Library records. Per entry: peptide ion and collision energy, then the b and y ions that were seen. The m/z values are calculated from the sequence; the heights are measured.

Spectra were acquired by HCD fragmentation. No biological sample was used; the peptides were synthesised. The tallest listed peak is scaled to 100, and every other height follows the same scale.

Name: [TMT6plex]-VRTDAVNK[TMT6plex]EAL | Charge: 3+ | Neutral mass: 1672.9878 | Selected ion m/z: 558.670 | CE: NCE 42
         m/z    Abundance   annotation
     132.102            9           y1
     203.139            5           y2
     243.174            6        b2^2+
     293.697            3        b3^2+
     329.239            4           b1
     351.211          100        b4^2+
     386.729           10        b5^2+
     436.264            4        b6^2+
     485.340            1           b2
     493.285            8        b7^2+
     671.914            3        b8^2+
     673.385            3       y10^2+
     689.440            7           y4
     701.414           11           b4
     736.435            4        b9^2+
     772.451            7           b5
     803.482           10           y5
     871.520            4           b6
     902.551            3           y6
     973.588            7           y7
     985.563            6           b7
    1189.663            1           y9

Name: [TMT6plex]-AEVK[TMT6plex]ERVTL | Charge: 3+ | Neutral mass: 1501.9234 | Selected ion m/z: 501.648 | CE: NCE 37
         m/z    Abundance   annotation
     132.102           20           y1
     233.150           38           y2
     301.207           16           b1
     430.250           57           b2
     443.792          100        b4^2+
     487.813            4        y6^2+
     488.319           30           y4
     508.313           72        b5^2+
     529.318            9           b3
     537.348           27        y7^2+
     586.364           13        b6^2+
     601.869           20        y8^2+
     617.362           58           y5

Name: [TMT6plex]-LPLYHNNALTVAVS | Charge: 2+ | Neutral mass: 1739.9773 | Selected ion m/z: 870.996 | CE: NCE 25
         m/z    Abundance   annotation
     343.254            5           b1
     541.303            3        b7^2+
     576.822           15        b8^2+
     633.364           25        b9^2+
     683.888           23       b10^2+
     716.454            2           b4
     733.422           25       b11^2+
     768.940          100       b12^2+
     818.475           31       b13^2+
     853.513            2           b5
    1265.720            1           b9

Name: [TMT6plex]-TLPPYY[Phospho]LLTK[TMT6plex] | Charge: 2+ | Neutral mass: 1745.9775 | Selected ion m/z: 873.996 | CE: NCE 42
         m/z    Abundance   annotation
     331.218          100           b1
     376.276           27           y1
     444.302           47           b2
     477.323           28           y2
     541.355            2           b3
     590.407           18           y3
     603.822            4        y7^2+
     652.349            7        y8^2+
     703.492           10           y4
     801.471            3           b5
     946.521            4           y5
    1109.584            2           y6
    1206.637            5           y7
    1303.690            5           y8

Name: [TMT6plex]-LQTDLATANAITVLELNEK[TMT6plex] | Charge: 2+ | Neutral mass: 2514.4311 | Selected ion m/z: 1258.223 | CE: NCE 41
         m/z    Abundance   annotation
     343.254           25           b1
     376.276           36           y1
     471.313           23           b2
     505.318           21           y2
     572.361            8           b3
     619.361           19           y3
     687.387          100           b4
     732.445           17           y4
     800.472           35           b5
     861.488            9           y5
     871.509           35           b6
     972.556           15           b7
     974.572           12           y6
    1043.593           11           b8
    1073.640            4           y7
    1157.636           19           b9
    1174.688            7           y8
    1228.673           13          b10
    1287.772            3           y9
    1341.758            6          b11
    1442.805            3          b12
    1472.852            1          y11
    1543.889            1          y12

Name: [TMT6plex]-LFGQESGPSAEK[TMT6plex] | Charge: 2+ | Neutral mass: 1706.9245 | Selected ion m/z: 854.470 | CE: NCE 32
         m/z    Abundance   annotation
     343.254          100           b1
     376.276           74           y1
     490.323           48           b2
     505.318           30           y2
     547.344           24           b3
     576.355           19           y3
     663.387            5           y4
     675.403           34           b4
     683.346            2       y11^2+
     760.440           41           y5
     804.445           47           b5
     817.462           45           y6
     891.477           25           b6
     904.494           49           y7
     948.499           21           b7
    1033.536           20           y8
    1045.552            1           b8
    1132.584            7           b9
    1161.595            7           y9
    1203.621            8          b10
    1218.616           27          y10
    1332.663           15          b11
    1365.685           33          y11

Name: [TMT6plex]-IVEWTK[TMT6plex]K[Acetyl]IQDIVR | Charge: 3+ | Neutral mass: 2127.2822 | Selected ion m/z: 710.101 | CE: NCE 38
         m/z    Abundance   annotation
     175.119           51           y1
     274.187            4           y2
     343.254           37           b1
     387.271           70           y3
     442.323           18           b2
     502.298            7           y4
     571.365           25           b3
     608.379           18        b6^2+
     630.357            9           y5
     635.906            8        y8^2+
     686.430            8        y9^2+
     693.431           36        b7^2+
     743.441            9           y6
     749.974           20        b8^2+
     757.445            6           b4
     779.469           23       y10^2+
     814.003           11        b9^2+
     843.991           17       y11^2+
     858.492            5           b5
     871.516          100       b10^2+
     893.525           40       y12^2+
     913.547           12           y7
     928.058           15       b11^2+
     977.593           22       b12^2+

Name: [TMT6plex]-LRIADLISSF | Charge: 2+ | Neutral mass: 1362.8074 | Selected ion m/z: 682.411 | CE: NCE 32
         m/z    Abundance   annotation
     166.086           34           y1
     253.118           42           y2
     340.150           12           y3
     343.254            4           b1
     399.755          100        b5^2+
     453.234            1           y4
     456.297           46        b6^2+
     499.355           13           b2
     512.839           75        b7^2+
     556.355           87        b8^2+
     566.318            1           y5
     599.871           55        b9^2+
     683.477            3           b4
     798.503           39           b5
     911.588           50           b6
    1021.568            4           y9
    1024.672           57           b7
    1111.704           28           b8
    1198.736            5           b9